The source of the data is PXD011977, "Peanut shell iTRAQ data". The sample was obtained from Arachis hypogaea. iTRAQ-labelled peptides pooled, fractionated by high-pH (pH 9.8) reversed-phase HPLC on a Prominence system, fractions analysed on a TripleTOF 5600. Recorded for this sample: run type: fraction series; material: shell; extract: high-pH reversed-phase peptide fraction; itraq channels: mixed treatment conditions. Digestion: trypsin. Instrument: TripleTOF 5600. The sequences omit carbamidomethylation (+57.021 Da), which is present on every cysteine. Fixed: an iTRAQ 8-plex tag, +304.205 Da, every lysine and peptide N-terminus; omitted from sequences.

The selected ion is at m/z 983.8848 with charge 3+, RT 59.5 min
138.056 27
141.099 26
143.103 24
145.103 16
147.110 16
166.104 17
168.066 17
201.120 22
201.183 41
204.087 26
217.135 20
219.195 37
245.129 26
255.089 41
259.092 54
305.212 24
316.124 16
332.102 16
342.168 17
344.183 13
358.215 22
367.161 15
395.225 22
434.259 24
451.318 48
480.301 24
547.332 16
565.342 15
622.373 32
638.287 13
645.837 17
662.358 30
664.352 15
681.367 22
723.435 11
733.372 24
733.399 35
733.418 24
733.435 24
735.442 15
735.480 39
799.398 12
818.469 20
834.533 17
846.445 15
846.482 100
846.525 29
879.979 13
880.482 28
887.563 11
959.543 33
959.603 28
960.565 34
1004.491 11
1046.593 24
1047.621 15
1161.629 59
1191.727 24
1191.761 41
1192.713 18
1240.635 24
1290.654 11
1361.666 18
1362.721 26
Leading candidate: ELDALLSDEALANVPFLVLGNK
Conf.: 0.99
Runners-up: n/a
Calculated mass: 2948.6684 Da; Intensity explained: 38%; Bond coverage: 16 of 21; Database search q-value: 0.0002; Neutral mass: 2948.633 Da; Order taken from the database: L11-V14, P15-L17
Interpreted peaks:
305.212,cleaved tag
332.102,internal-SDE
358.215,internal-PFL
434.259,b1
451.318,y1
547.332,b2
565.342,y2
622.373,y3
662.358,b3
733.399,b4
735.480,y4
834.533,y5
846.482,b5
959.543,b6
1046.593,b7
1161.629,b8
1191.727,y8
1192.713,y8 iso1
1290.654,b9
1361.666,b10